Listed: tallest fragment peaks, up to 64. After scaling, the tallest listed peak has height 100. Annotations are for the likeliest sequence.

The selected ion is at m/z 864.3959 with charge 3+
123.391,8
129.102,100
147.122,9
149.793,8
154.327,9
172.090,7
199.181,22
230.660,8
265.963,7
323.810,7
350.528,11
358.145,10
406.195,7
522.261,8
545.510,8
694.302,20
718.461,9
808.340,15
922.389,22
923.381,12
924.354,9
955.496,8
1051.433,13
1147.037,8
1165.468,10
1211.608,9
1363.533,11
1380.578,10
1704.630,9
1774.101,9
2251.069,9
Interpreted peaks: y4+ = 406.20 | y7+ +SSN = 694.30 | y8+ +N = 808.34 | y9+ +N = 922.39 | y10+ +E = 1051.43 | y11+ +N = 1165.47 | y13+ +TN = 1380.58 | b8+ = 955.50 | b10+ +QQ = 1211.61 | y1-H2O+ = 129.10 | y13-NH3+ = 1363.53 | a2+ = 199.18 | int. PME = 358.15
Possible identities:
- LLKPMEENQQTNNENNSSNSGDK [90%]
Mods: none; Calculated monoisotopic mass: 2590.1565 Da; Error: +3.6 ppm; Matched intensity: 62%; Bonds covered: 8 of 22; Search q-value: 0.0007; Protein's organism: Trichoplusia ni; Precursor neutral mass: 2590.166 Da; Stretches of unproven order: L1-N8, T11-N12, S17-N19, S20-K23

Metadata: Sample from Trichoplusia ni. Recorded for this sample: strain: High Five cells; material: purified recombinant human UBR4/KCMF1/CALM1 complex with copurified insect proteins; extract: HisTrap affinity and size-exclusion purification. Enzyme used for proteolysis: trypsin. Instrument and fragmentation method: Orbitrap Exploris 480, HCD.